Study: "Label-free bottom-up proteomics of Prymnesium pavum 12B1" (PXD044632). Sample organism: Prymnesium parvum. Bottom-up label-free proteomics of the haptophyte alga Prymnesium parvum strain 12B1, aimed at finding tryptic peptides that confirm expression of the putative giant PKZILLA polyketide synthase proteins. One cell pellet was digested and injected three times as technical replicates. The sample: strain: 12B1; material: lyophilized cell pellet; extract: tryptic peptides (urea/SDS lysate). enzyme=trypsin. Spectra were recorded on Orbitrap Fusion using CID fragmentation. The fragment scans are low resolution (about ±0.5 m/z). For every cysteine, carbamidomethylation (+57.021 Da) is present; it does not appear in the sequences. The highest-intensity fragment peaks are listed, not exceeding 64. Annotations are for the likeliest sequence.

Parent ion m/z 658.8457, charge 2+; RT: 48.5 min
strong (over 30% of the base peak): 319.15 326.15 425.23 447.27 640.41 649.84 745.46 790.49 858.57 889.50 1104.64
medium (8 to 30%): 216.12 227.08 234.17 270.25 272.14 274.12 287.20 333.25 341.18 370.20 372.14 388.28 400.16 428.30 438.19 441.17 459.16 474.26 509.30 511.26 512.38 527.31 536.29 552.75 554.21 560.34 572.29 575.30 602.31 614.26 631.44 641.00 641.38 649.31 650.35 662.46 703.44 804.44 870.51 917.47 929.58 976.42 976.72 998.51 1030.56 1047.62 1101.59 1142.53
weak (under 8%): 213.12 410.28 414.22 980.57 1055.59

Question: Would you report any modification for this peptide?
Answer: Modifications to report: none.

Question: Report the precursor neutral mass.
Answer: Take the m/z, subtract 1.00728, multiply what remains by 2, and you get 1315.677 Da.

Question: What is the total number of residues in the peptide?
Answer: Residues: 13.

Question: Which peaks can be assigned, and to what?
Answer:
b2: 216.12
b3: 287.20
y3: 319.15
b4-H2O: 370.20
b4: 388.28
b5-H2O: 441.17
y4: 447.27
b5: 459.16
b6-H2O: 554.21
y5: 560.34
b6: 572.29
y6: 631.44
prec-H2O(2+): 649.84
y7: 745.46
y8: 858.57
b9: 870.51
y9: 929.58
b10-H2O: 980.57
b10: 998.51
y10: 1030.56
b11: 1055.59
y11: 1101.59
b12: 1142.53

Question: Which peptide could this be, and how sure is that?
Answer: SQATAINALQGSR (99%)

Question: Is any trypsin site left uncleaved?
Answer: It has none.

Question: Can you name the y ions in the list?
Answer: y3, y4, y5, y6, y7, y8, y9, y10 and y11.